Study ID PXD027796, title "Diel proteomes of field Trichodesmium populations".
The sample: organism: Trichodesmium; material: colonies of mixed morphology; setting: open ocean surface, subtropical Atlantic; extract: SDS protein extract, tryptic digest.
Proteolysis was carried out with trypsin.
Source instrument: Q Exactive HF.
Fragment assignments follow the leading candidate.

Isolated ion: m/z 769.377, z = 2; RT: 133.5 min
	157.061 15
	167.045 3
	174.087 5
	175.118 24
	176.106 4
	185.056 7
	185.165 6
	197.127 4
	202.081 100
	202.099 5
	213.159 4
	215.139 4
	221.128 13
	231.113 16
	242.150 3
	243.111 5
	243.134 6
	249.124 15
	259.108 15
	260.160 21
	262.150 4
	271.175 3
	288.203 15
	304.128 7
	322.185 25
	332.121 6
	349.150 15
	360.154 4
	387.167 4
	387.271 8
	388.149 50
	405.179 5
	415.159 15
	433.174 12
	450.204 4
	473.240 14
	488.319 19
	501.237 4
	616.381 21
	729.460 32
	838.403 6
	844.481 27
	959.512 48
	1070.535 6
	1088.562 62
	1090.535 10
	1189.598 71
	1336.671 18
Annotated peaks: a(2) (174.087), y(1) (175.118), b(2)-NH3 (185.056), int. VI-CO (185.165), b(2) (202.081), int. VI (213.159), int. FT-CO (221.128), int. FT-H2O (231.113), int. LQ (242.150), int. FT (249.124), y(2)-NH3 (271.175), y(2) (288.203), b(3)-NH3 (332.121), b(3) (349.150), y(3) (387.271), b(4)-NH3 (433.174), b(4) (450.204), y(4) (488.319), y(5) (616.381), y(6) (729.460), y(7) (844.481), y(8) (959.512), y(9)-H2O (1070.535), y(9) (1088.562), y(10) (1189.598), y(11) (1336.671)
Candidate peptides:
1) SNFTEDDLQTVIR [99%]
Mods: none | Theoretical neutral mass: 1536.7420 Da | Matched intensity: 71% | Bonds covered: 11 of 12 | Observed mass: 1536.739 Da | Residues the ladder does not order: S1-N2